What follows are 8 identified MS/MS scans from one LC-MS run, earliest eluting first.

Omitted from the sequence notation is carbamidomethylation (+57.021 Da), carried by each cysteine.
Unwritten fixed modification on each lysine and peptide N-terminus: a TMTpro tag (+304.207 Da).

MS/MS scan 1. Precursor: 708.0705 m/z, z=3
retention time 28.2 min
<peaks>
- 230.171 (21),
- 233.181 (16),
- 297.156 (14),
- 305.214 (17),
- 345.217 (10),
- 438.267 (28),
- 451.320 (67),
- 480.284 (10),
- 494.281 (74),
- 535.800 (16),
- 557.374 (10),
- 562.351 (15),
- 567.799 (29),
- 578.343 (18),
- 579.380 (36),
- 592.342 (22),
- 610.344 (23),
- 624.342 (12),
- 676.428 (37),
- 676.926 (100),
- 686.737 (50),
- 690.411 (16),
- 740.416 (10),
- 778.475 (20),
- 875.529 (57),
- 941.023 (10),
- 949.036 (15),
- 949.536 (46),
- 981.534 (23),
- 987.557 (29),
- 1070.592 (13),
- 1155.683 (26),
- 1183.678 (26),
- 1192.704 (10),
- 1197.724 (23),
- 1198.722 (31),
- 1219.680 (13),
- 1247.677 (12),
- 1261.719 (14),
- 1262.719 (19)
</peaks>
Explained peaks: 451.320 [y1], 579.380 [y2], 778.475 [y4], 875.529 [y5], 438.267 [y5^2], 987.557 [b7], 494.281 [b7^2], 567.799 [b8^2], 1247.677 [b9], 624.342 [b9^2], 562.351 [y2-NH3], 690.411 [y3-NH3], 557.374 [b2-NH3], 1070.592 [b8-CH4SO], 1183.678 [b9-CH4SO], 1219.680 [a9], 686.737 [p-CH4SO^3], 297.156 [internal-PAQ], 305.214 [intact tag]
Proposed sequence: LRPGGSDM[Oxidation]LPAQQK (confidence 90%)
Calculated monoisotopic mass: 2121.1862 Da; Intensity explained: 52%

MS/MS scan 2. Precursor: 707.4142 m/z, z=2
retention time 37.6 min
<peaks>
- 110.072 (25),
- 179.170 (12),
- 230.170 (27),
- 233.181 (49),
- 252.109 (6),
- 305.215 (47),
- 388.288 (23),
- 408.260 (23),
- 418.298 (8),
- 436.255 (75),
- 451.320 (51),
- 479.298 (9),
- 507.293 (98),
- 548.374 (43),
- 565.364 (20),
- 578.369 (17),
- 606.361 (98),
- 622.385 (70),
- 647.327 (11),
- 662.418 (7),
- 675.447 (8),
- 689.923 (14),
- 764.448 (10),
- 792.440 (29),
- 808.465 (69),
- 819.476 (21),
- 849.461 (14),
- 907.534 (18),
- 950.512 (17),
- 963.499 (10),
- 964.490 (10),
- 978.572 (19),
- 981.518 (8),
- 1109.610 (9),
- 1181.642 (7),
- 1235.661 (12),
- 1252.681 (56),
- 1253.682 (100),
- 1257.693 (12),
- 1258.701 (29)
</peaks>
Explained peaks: 451.320 [y1], 565.364 [y2], 622.385 [y3], 808.465 [y4], 907.534 [y5], 978.572 [y6], 436.255 [b1], 507.293 [b2], 606.361 [b3], 792.440 [b4], 849.461 [b5], 963.499 [b6], 408.260 [a1], 479.298 [a2], 578.369 [a3], 764.448 [a4], 305.215 [intact tag]
Proposed sequence: MAVWGNK (confidence 99%)
Calculated monoisotopic mass: 1412.8095 Da; Intensity explained: 57%

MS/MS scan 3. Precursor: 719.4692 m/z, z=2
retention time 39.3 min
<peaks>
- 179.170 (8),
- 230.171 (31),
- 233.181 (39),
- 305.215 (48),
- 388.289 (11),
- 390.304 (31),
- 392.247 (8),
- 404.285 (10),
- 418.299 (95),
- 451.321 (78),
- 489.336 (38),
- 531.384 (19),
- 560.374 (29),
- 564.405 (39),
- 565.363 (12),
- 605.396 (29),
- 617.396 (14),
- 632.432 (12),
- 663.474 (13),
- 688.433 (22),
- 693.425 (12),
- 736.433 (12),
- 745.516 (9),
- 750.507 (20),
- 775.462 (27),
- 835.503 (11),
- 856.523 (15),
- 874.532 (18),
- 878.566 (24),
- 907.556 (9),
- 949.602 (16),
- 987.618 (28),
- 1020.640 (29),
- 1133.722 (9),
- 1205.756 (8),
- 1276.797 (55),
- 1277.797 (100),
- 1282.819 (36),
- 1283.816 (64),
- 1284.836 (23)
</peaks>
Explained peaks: 451.321 [y1], 564.405 [y2], 663.474 [y3], 750.507 [y4], 878.566 [y6], 949.602 [y7], 1020.640 [y8], 418.299 [b1], 489.336 [b2], 560.374 [b3], 617.396 [b4], 688.433 [b5], 775.462 [b6], 874.532 [b7], 987.618 [b8], 856.523 [b7-H2O], 390.304 [a1], 305.215 [intact tag]
Proposed sequence: LAAGASVLK (confidence 99%)
Calculated monoisotopic mass: 1436.9212 Da; Intensity explained: 53%

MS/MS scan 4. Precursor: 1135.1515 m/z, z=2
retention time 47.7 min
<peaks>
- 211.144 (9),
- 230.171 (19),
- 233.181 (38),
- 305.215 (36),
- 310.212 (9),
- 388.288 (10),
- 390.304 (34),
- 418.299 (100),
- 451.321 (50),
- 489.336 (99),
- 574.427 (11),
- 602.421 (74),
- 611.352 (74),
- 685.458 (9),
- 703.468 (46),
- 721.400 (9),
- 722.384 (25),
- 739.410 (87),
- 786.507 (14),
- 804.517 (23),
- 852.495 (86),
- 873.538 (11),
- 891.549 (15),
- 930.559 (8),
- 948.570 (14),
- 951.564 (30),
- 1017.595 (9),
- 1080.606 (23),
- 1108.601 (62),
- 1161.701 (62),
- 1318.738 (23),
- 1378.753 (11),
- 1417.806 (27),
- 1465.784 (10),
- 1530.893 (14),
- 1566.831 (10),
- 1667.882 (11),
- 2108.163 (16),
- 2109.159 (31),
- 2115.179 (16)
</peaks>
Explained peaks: 451.321 [y1], 611.352 [y2], 739.410 [y3], 852.495 [y4], 951.564 [y5], 1161.701 [y7], 1378.753 [y9], 1465.784 [y10], 1566.831 [y11], 1667.882 [y12], 418.299 [b1], 489.336 [b2], 602.421 [b3], 703.468 [b4], 804.517 [b5], 891.549 [b6], 948.570 [b7], 1108.601 [b8], 1318.738 [b10], 1417.806 [b11], 1530.893 [b12], 721.400 [y3-H2O], 722.384 [y3-NH3], 685.458 [b4-H2O], 786.507 [b5-H2O], 873.538 [b6-H2O], 930.559 [b7-H2O], 390.304 [a1], 574.427 [a3], 1080.606 [a8], 211.144 [internal-PL], 310.212 [internal-PLV], 305.215 [intact tag]
Proposed sequence: LALTTSGCPLVIQCK (confidence 99%)
Calculated monoisotopic mass: 2268.2831 Da; Intensity explained: 89%

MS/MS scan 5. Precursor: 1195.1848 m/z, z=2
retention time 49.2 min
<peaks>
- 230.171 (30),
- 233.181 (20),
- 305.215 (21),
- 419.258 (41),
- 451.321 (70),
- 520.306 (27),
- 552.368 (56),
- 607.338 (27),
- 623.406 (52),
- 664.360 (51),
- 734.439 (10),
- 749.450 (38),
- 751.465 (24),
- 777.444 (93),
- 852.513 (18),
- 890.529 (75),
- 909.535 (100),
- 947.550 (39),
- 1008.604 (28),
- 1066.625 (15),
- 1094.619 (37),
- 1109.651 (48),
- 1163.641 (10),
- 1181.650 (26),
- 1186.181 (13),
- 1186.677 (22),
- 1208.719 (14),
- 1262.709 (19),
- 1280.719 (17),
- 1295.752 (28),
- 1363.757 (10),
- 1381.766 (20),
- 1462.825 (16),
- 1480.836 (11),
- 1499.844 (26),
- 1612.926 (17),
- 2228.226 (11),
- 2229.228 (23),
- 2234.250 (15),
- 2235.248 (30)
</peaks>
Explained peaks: 451.321 [y1], 552.368 [y2], 623.406 [y3], 751.465 [y4], 852.513 [y5], 909.535 [y6], 1008.604 [y7], 1109.651 [y8], 1208.719 [y9], 1295.752 [y10], 1499.844 [y12], 1612.926 [y13], 419.258 [b1], 520.306 [b2], 607.338 [b3], 664.360 [b4], 777.444 [b5], 890.529 [b6], 947.550 [b7], 1094.619 [b8], 1181.650 [b9], 1280.719 [b10], 1381.766 [b11], 1480.836 [b12], 734.439 [y4-NH3], 1163.641 [b9-H2O], 1262.709 [b10-H2O], 1363.757 [b11-H2O], 1462.825 [b12-H2O], 749.450 [a5], 1066.625 [a8], 1186.181 [p-H2O^2], 1186.677 [p-NH3^2], 305.215 [intact tag]
Proposed sequence: NTSGILGFSVTVGTQATK (confidence 99%)
Calculated monoisotopic mass: 2388.3510 Da; Intensity explained: 90%

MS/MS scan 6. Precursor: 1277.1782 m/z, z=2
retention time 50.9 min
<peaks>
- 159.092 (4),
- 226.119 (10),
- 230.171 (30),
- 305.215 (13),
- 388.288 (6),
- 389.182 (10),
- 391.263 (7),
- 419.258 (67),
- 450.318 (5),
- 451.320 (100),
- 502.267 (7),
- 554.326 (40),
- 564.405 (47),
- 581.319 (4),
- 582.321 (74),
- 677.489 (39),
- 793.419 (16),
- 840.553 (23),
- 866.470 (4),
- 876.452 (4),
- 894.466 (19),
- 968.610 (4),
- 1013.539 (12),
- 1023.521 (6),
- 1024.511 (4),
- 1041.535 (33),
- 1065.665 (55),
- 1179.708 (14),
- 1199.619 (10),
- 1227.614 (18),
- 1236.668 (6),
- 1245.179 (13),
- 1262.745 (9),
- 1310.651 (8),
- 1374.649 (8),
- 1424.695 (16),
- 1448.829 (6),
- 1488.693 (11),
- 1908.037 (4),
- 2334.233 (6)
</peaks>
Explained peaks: 451.320 [y1], 564.405 [y2], 677.489 [y3], 840.553 [y4], 968.610 [y5], 1065.665 [y6], 1179.708 [y7], 419.258 [b1], 582.321 [b2], 793.419 [b4], 894.466 [b5], 1041.535 [b6], 1227.614 [b7], 1374.649 [b8], 1488.693 [b9], 1262.745 [y8-CH4SO], 1448.829 [y9-CH4SO], 1908.037 [y13-CH4SO], 876.452 [b5-H2O], 1023.521 [b6-H2O], 1024.511 [b6-NH3], 1310.651 [b8-CH4SO], 1424.695 [b9-CH4SO], 391.263 [a1], 554.326 [a2], 866.470 [a5], 1013.539 [a6], 1199.619 [a7], 1245.179 [p-CH4SO^2], 226.119 [internal-PQ], 389.182 [internal-PQY], 502.267 [internal-PQYL], 159.092 [imm(W)], 305.215 [intact tag]
Proposed sequence: NYPNTFWM[Oxidation]NPQYLIK (confidence 99%)
Calculated monoisotopic mass: 2552.3383 Da; Intensity explained: 93%

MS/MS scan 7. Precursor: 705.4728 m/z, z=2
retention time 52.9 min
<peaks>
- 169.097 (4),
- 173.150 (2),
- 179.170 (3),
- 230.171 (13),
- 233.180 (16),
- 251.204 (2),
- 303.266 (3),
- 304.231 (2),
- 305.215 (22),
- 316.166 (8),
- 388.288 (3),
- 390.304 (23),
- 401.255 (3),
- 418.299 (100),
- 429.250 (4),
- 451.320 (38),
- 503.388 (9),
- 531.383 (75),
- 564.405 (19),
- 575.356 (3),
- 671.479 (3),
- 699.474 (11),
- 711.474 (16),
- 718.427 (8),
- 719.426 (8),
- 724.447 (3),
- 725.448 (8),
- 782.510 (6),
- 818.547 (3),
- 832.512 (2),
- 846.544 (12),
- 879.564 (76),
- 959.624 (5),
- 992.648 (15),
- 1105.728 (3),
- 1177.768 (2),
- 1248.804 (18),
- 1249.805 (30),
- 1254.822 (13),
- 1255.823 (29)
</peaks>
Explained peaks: 451.320 [y1], 564.405 [y2], 711.474 [y3], 782.510 [y4], 879.564 [y5], 992.648 [y6], 418.299 [b1], 531.383 [b2], 699.474 [b4], 846.544 [b5], 959.624 [b6], 390.304 [a1], 503.388 [a2], 671.479 [a4], 818.547 [a5], 169.097 [internal-PA], 316.166 [internal-PAF], 429.250 [internal-LPAF], 305.215 [intact tag]
Proposed sequence: LLPAFLK (confidence 99%)
Calculated monoisotopic mass: 1408.9303 Da; Intensity explained: 72%

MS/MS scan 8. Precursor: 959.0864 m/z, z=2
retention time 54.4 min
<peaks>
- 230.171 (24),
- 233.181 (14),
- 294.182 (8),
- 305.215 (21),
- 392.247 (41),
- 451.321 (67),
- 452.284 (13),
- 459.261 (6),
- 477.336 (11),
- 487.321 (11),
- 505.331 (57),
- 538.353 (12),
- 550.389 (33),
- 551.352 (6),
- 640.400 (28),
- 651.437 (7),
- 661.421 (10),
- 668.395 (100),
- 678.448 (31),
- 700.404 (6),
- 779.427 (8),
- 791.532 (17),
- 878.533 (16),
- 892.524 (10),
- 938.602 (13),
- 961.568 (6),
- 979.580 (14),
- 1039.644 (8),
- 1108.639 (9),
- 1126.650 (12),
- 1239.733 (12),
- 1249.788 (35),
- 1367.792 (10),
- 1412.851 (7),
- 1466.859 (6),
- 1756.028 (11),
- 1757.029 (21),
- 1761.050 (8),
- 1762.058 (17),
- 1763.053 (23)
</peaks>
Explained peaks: 451.321 [y1], 550.389 [y2], 678.448 [y3], 791.532 [y4], 938.602 [y5], 1039.644 [y6], 1249.788 [y8], 1412.851 [y9], 392.247 [b1], 505.331 [b2], 668.395 [b3], 878.533 [b5], 979.580 [b6], 1126.650 [b7], 1239.733 [b8], 1367.792 [b9], 1466.859 [b10], 661.421 [y3-NH3], 487.321 [b2-H2O], 961.568 [b6-H2O], 1108.639 [b7-H2O], 477.336 [a2], 640.400 [a3], 459.261 [internal-PLTF], 700.404 [internal-PLTFIQ], 305.215 [intact tag]
Proposed sequence: SLYPLTFIQVK (confidence 99%)
Calculated monoisotopic mass: 1916.1632 Da; Intensity explained: 76%

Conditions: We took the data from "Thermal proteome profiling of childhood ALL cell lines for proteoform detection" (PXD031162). Organism: Homo sapiens. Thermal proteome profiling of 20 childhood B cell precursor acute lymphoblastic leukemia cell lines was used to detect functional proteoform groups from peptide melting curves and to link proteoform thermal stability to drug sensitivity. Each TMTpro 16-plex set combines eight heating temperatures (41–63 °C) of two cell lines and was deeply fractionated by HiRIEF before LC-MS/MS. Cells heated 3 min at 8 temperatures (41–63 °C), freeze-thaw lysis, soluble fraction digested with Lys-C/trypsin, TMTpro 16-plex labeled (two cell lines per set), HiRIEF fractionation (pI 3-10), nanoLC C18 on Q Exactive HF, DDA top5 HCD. Recorded for this sample: material: cells; health: childhood B cell precursor acute lymphoblastic leukemia; extract: soluble protein after heat treatment; fraction: 56. For digestion, trypsin was used. Precursors were fragmented using HCD; instrument: Q Exactive HF.